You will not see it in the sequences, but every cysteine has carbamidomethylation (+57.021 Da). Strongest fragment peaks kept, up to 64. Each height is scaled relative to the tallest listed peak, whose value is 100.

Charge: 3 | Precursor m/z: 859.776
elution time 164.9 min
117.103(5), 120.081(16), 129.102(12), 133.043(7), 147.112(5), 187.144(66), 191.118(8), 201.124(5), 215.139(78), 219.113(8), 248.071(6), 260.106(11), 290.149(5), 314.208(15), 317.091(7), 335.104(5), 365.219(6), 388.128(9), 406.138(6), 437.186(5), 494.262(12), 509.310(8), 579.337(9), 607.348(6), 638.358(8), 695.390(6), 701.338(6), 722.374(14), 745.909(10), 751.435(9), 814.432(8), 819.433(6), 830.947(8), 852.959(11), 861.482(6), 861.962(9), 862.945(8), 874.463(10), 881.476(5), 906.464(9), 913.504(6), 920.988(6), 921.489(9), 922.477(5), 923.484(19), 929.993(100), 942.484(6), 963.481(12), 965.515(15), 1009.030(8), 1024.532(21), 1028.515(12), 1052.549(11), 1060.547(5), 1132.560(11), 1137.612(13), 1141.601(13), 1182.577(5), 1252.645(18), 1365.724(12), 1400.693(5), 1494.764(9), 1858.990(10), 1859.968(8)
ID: TLVCSSAPGPLELDLTGDLESFKK
Assignment confidence: 99%
Elemental formula: C113H185N27O39S
Monoisotopic mass: 2576.3044 Da
Matched intensity: 72%
Cleavages seen: 18 of 23
Species: Homo sapiens
Assignments:
mz,ion
929.993,y17++
215.139,b2+
187.144,a2+
1024.532,y9+
923.484,y8+
1252.645,y11+
120.081,immonium F
965.515,y18++
314.208,b3+
1137.612,y10+
1365.724,y12+
494.262,internal PGPLE
129.102,y1-H2O+
1052.549,y20++
1132.560,y21++
260.106,internal VC
852.959,y15++
1858.990,y17+
1494.764,y13+
906.464,y8-NH3+
921.489,y17-NH3++
751.435,y6+
509.310,y4+
638.358,y5+
1009.030,y19++
133.043,immonium C(cam)
317.091,internal CSS-H2O
365.219,internal PGPL
920.988,y17-H2O++
607.348,internal PGPLEL
248.071,internal CS
406.138,internal CSSA
881.476,y16++
335.104,internal CSS
147.112,y1+

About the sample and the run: The sample was taken from Homo sapiens. Recorded for this sample: material: FFPE prostate tissue; extract: whole cell protein extract; method: super-SILAC spike-in, SAX fractionation, Q Exactive. Fragment ions were generated by HCD.